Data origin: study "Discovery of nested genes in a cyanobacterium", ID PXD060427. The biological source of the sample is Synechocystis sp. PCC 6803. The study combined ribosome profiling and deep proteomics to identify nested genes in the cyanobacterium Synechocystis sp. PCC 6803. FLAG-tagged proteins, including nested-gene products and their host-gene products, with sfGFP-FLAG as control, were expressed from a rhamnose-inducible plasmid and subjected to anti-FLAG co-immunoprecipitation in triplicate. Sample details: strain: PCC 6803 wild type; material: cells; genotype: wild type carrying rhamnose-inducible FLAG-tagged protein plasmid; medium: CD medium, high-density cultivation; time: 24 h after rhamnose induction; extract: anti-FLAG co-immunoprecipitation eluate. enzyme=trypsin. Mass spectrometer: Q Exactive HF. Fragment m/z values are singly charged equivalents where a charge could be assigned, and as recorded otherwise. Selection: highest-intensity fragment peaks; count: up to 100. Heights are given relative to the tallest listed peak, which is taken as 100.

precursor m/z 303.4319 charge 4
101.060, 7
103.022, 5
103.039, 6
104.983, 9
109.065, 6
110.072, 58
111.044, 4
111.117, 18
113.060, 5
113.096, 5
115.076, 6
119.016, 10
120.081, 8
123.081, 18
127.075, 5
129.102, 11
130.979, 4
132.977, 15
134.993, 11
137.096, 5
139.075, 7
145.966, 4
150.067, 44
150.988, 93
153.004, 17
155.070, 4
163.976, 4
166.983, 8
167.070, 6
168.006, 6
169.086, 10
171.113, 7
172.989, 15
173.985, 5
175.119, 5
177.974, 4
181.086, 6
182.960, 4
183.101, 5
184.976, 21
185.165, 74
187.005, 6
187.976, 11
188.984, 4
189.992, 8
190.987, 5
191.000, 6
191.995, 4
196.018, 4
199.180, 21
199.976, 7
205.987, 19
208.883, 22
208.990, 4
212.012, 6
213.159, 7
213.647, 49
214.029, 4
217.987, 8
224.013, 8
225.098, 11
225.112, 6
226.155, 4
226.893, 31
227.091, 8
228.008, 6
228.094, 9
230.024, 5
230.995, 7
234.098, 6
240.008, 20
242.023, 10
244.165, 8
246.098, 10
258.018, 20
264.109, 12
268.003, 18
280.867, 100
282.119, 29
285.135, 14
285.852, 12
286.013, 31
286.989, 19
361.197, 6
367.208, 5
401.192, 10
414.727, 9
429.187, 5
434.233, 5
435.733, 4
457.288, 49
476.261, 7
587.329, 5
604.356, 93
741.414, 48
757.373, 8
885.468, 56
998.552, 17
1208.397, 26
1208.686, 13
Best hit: VILGSHFGRPK (0.99)
Modified residues: none
Bond coverage: 7 of 10
Protein: Phosphoglycerate kinase (pgk, P74421)
Protein positions: 58-68
Assignments: 244.165 -> y2, 457.288 -> y4, 604.356 -> y5, 741.414 -> y6, 414.727 -> y7 2+, 885.468 -> y8, 998.552 -> y9, 213.159 -> b2, 129.102 -> y1-H2O, 226.155 -> y2-H2O, 587.329 -> y5-NH3, 434.233 -> y8-H2O 2+, 185.165 -> a2, 264.109 -> int GSH-H2O, 282.119 -> int GSH, 361.197 -> int FGR, 429.187 -> int GSHF, 110.072 -> imm(H), 120.081 -> imm(F)